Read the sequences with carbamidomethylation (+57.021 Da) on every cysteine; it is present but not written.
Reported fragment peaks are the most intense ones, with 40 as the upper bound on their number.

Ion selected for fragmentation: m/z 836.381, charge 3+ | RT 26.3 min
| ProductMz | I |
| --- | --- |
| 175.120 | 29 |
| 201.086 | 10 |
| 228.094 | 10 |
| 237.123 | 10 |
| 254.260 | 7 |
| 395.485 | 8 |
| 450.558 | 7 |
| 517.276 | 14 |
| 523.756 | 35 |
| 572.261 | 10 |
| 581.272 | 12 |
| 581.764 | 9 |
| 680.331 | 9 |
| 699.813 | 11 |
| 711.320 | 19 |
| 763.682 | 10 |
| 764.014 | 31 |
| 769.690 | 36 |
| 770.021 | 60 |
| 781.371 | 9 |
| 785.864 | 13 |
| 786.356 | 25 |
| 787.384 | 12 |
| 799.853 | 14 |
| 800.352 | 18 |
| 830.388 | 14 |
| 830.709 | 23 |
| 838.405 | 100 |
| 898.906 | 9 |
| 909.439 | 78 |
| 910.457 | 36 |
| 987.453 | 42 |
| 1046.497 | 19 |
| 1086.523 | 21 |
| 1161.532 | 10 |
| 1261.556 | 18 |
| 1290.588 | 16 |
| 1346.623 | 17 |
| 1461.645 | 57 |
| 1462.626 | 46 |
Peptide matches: {"AEPRQEFEVMEDHAGTYGLGDR": "almost certain, 99%"}
Matched intensity: 73% | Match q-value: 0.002 | Measured neutral mass: 2506.121 Da | Residues whose order the peaks leave open: A1-E2, P3-E6, F7-E8, G18-D21
Peak labels:
| m/z | ion |
|---|---|
| 175.120 | y1 |
| 201.086 | b2 |
| 517.276 | y5 |
| 523.756 | y10²⁺ |
| 572.261 | y11-H2O²⁺ |
| 581.272 | y11²⁺ |
| 680.331 | y6 |
| 711.320 | y13²⁺ |
| 769.690 | y20³⁺ |
| 770.021 | y20³⁺+i |
| 781.371 | y7 |
| 799.853 | b13²⁺ |
| 800.352 | b13²⁺+i |
| 830.388 | prec-H2O³⁺ |
| 830.709 | prec-NH3³⁺ |
| 838.405 | y8 |
| 898.906 | y16²⁺ |
| 909.439 | y9 |
| 987.453 | b8 |
| 1046.497 | y10 |
| 1086.523 | b9 |
| 1161.532 | y11 |
| 1290.588 | y12 |
| 1346.623 | b11 |
| 1461.645 | b12 |

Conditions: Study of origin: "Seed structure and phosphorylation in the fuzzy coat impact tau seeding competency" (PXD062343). The sample material stems from Homo sapiens. Recorded for this sample: treatment: SAPK4 (MAPK13) kinase. Enzyme: trypsin. How were the spectra acquired? On Orbitrap Exploris 480, using HCD.